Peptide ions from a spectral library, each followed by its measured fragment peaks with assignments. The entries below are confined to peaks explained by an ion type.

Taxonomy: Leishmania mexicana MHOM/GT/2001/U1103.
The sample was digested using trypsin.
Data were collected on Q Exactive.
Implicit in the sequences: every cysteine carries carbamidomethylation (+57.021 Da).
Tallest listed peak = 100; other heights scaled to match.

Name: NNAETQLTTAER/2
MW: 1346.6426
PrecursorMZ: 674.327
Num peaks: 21
101.0715 5 immonium Q
102.0555 11 immonium E
158.0920 9 y1-17
175.1189 63 y1
186.0876 3 internal NA
201.0852 2 internal AE
212.0667 48 b2-17
229.0932 100 b2
230.1150 2 internal TQ
283.1033 36 b3-17
300.1299 47 b3
375.1989 9 y3
476.2470 20 y4
577.2949 54 y5
690.3757 53 y6
801.4145 3 y7-17
818.4358 34 y7
919.4816 80 y8
1030.5229 10 y9-18
1048.5283 54 y9
1119.5649 46 y10
Match probability: 99%